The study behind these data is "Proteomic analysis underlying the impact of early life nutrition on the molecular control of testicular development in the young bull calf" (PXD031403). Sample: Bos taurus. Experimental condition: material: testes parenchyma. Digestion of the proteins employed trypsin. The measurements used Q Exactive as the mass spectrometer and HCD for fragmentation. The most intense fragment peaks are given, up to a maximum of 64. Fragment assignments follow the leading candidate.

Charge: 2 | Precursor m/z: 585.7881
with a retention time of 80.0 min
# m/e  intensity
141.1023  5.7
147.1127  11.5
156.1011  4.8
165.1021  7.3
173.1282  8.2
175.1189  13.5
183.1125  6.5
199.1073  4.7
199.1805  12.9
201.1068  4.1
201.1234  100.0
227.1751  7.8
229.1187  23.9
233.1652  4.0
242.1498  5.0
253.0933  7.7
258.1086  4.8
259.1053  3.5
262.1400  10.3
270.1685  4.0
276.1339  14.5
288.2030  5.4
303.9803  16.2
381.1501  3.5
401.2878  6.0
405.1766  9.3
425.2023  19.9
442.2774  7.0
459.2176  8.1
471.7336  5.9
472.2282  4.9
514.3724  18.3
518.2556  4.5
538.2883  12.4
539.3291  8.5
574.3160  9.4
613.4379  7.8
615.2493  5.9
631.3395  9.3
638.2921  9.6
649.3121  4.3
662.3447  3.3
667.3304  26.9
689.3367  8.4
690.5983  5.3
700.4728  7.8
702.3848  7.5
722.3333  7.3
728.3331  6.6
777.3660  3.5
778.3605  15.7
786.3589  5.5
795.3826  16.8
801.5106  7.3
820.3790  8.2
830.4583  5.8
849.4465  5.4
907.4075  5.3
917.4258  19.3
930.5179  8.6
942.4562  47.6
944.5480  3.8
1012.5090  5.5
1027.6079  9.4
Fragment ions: {"y1+": 147.1127, "y2+": 262.1400, "y3+": 425.2023, "y4+": 538.2883, "y5+": 667.3304, "y6+": 795.3826, "y7+": 942.4562, "y7++": 471.7336, "b2+": 229.1187, "y6-NH3+": 778.3605, "a2+": 201.1234, "int(QE)": 258.1086, "int(FQ)": 276.1339, "int(FQE)": 405.1766}
Match: DIFQEIYDK - 99%
Chemical formula: C54H79N11O18
Calculated mass: 1169.5605 Da
Intensity explained: 47%
Bond coverage: 7 of 8
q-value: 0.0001
Species: Bos taurus
Observed mass: 1169.562 Da
Order not shown by the fragments: D1-I2
Likely interfering peptide: DQHDTFFLRDPAQAQQLPMDYVHR/5 at m/z 586.48, with y1+ 175.1189, b3+ 381.1501, y5+ 689.3367, y6+ 820.3790, y7+ 917.4258